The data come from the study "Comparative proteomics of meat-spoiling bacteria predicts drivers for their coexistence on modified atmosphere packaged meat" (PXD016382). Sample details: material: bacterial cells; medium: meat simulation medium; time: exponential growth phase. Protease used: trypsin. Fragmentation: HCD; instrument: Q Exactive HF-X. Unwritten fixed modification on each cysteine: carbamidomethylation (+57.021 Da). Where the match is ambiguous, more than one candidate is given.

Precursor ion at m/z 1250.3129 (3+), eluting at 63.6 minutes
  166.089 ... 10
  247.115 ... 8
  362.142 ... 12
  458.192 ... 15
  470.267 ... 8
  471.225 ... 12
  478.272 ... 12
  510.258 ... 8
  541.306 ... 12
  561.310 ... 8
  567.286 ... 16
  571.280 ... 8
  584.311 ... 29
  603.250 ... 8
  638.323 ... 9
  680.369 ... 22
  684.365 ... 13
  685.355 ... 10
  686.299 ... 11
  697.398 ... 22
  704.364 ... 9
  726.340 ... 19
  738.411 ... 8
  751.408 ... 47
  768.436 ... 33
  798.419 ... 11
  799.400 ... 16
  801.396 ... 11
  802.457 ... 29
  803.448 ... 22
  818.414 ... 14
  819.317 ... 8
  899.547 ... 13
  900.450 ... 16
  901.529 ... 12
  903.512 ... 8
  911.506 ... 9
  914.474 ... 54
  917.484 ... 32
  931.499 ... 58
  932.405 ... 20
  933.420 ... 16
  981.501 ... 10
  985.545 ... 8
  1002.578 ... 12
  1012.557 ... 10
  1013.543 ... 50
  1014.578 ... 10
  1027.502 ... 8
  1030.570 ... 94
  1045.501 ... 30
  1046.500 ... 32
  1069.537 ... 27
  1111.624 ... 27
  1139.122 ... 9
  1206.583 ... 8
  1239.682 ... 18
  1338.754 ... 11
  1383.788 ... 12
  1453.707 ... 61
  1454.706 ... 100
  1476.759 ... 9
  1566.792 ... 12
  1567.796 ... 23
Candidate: LVYDHGLLDEWMPDEIYALHVQPDLPVGTIGSR 0.90
Precursor error: +15.0 ppm | Bond coverage: 10 of 32 | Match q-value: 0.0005 | Protein: N-acetyldiaminopimelate deacetylase (RAK27_06825, A0AAW9JS69) | Observed mass: 3747.917 Da | Residues whose order the peaks leave open: L1-L7, D9-M12, P13-Y17, A18-L19, L25-R33
Matched peaks:
  166.089 ... 10 (?)
  247.115 ... 8 (?)
  362.142 ... 12 (?)
  458.192 ... 15 (?)
  470.267 ... 8 (?)
  471.225 ... 12 (?)
  478.272 ... 12 (?)
  510.258 ... 8 (?)
  541.306 ... 12 (?)
  561.310 ... 8 (?)
  567.286 ... 16 (?)
  571.280 ... 8 (?)
  584.311 ... 29 (?)
  603.250 ... 8 (?)
  638.323 ... 9 (?)
  680.369 ... 22 (?)
  684.365 ... 13 (?)
  685.355 ... 10 (?)
  686.299 ... 11 (?)
  697.398 ... 22 (?)
  704.364 ... 9 (?)
  726.340 ... 19 (?)
  738.411 ... 8 (y14++)
  751.408 ... 47 (?)
  768.436 ... 33 (y8-H2O)
  798.419 ... 11 (b7)
  799.400 ... 16 (?)
  801.396 ... 11 (?)
  802.457 ... 29 (?)
  803.448 ... 22 (?)
  818.414 ... 14 (?)
  819.317 ... 8 (?)
  899.547 ... 13 (y9)
  900.450 ... 16 (?)
  901.529 ... 12 (?)
  903.512 ... 8 (?)
  911.506 ... 9 (b8)
  914.474 ... 54 (?)
  917.484 ... 32 (?)
  931.499 ... 58 (?)
  932.405 ... 20 (?)
  933.420 ... 16 (?)
  981.501 ... 10 (?)
  985.545 ... 8 (?)
  1002.578 ... 12 (?)
  1012.557 ... 10 (?)
  1013.543 ... 50 (?)
  1014.578 ... 10 (y10)
  1027.502 ... 8 (?)
  1030.570 ... 94 (?)
  1045.501 ... 30 (b17++)
  1046.500 ... 32 (?)
  1069.537 ... 27 (?)
  1111.624 ... 27 (y11)
  1139.122 ... 9 (y21++)
  1206.583 ... 8 (?)
  1239.682 ... 18 (y12)
  1338.754 ... 11 (y13)
  1383.788 ... 12 (?)
  1453.707 ... 61 (?)
  1454.706 ... 100 (b12-H2O)
  1476.759 ... 9 (?)
  1566.792 ... 12 (?)
  1567.796 ... 23 (?)